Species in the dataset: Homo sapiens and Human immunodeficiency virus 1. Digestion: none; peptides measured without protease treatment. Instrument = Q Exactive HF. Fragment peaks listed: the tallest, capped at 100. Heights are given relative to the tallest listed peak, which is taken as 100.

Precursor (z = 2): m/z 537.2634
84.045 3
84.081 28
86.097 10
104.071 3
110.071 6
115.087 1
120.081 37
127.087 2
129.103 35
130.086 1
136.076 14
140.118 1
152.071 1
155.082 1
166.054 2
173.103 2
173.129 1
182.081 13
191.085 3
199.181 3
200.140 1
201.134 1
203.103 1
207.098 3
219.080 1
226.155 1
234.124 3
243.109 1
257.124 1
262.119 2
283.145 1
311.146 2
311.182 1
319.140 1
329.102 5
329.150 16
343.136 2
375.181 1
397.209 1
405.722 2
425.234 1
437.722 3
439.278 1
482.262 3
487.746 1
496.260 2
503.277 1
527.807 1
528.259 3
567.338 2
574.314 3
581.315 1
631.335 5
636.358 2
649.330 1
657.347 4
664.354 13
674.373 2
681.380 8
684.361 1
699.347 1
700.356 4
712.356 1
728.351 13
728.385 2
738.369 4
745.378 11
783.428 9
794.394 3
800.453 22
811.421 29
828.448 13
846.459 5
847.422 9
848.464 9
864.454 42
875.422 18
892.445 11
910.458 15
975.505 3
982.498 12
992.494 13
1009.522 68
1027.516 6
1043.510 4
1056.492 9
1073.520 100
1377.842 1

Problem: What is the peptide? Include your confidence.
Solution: M[+15.9949]ARKAGNFY
Confidence: near certain
Runners-up: n/a

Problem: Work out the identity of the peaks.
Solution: {"imm K-NH3": 84.08, "imm F": 120.08, "imm Y": 136.08, "b2-CH4SO": 155.08, "y1": 182.08, "a2": 191.09, "b2": 219.08, "internal AGN": 243.11, "b3-CH4SO": 311.18, "internal GNF": 319.14, "y2": 329.15, "b3": 375.18, "b8-H2O++": 437.72, "b4-CH4SO": 439.28, "b4": 503.28, "precursor-H2O++": 528.26, "b6-CH4SO": 567.34, "b5": 574.31, "b6": 631.34, "b7-CH4SO": 681.38, "y6": 699.35, "b7-NH3": 728.35, "b7": 745.38, "b8-CH4SO": 828.45, "a8": 864.45, "b8-NH3": 875.42, "b8": 892.45, "precursor": 1073.52}